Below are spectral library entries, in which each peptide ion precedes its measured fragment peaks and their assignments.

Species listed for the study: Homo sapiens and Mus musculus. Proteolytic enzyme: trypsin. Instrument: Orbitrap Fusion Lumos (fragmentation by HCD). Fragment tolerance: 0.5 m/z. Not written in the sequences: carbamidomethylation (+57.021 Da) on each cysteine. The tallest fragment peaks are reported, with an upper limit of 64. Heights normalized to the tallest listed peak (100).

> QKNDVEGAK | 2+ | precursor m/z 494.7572
(110.13 40%)
(129.27 91%) y1-H2O
(130.32 42%)
(132.20 39%)
(147.24 57%) y1
(158.19 29%)
(173.20 32%)
(175.22 59%)
(185.25 20%)
(195.26 21%)
(200.33 20%) y2-H2O
(201.27 25%) y2-NH3
(213.38 34%)
(218.29 20%) y2
(227.20 27%)
(240.24 20%) b2-NH3
(246.33 30%)
(252.22 26%) y5++
(258.17 19%)
(275.33 32%) y3
(298.17 30%)
(323.22 20%)
(333.31 29%)
(348.10 19%)
(349.30 20%)
(358.44 71%)
(359.35 24%)
(363.90 22%)
(380.39 19%)
(385.46 25%)
(386.32 22%)
(391.98 20%)
(402.34 27%)
(409.29 27%)
(416.26 21%)
(432.38 22%)
(446.44 21%)
(456.00 24%)
(464.33 18%)
(474.14 20%)
(477.24 48%)
(478.25 36%)
(485.99 52%) precursor-H2O++
(486.91 61%)
(489.41 42%)
(490.37 22%)
(531.45 25%)
(559.47 22%)
(561.35 18%)
(587.39 28%)
(603.19 27%)
(618.20 25%)
(620.25 42%)
(621.27 39%)
(658.28 47%)
(659.32 25%)
(660.21 35%)
(691.26 25%)
(692.33 31%)
(705.17 23%)
(715.30 100%)
(716.36 44%)
(743.41 21%)
(771.31 25%) b7
Match confidence: 0.95